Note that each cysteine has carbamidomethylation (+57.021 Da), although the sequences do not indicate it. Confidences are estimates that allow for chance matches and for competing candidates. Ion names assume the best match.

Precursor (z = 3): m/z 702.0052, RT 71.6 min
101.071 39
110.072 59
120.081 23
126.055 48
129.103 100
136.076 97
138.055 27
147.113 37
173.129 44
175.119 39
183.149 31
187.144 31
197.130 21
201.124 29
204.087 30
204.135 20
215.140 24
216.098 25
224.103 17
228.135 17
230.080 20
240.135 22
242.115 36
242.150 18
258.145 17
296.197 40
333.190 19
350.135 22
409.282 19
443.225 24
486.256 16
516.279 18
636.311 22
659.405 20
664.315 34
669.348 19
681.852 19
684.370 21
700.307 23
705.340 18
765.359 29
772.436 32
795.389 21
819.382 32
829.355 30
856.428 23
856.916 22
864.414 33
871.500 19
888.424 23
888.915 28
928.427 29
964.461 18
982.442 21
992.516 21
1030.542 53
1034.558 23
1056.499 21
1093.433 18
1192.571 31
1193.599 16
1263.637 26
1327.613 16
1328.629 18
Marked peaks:
ion	m/z
Imm-Q	101.071
Imm-Y	136.076
a2	173.129
y1	175.119
b2	201.124
int(VAA)	242.150
int(GEY)	350.135
int(EKVE)	486.256
y5-CH4SO	636.311
y11++	664.315
y5	700.307
y12-NH3++	705.340
y6-CH4SO	765.359
y13++	795.389
y6	829.355
y15++	888.424
y7	928.427
y8-CH4SO	992.516
y8	1056.499
y11-CH4SO	1263.637
y11	1327.613
Candidate peptides:
1) LSQGEYVAAEKVENTYM[Oxidation]R 0.99
Modifications: oxidation on M17
Error: -0.2 ppm
Matched intensity: 34%
Cleavages seen: 9 of 17
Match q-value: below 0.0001
Precursor neutral mass: 2102.994 Da

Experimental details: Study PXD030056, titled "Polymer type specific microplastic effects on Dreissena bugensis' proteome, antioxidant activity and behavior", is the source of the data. Sampled organism(s): Dreissena rostriformis bugensis. Quagga mussels (Dreissena bugensis) were exposed for nine days to microplastic particles of polyamide, polyethylene terephthalate, polystyrene or polylactic acid, or to ground mussel shell as a natural particle control. Behaviour, antioxidant enzyme activity and the digestive gland proteome were compared between exposure groups. The sample: material: digestive gland. Digestion was done with trypsin. Source instrument: Q Exactive HF-X.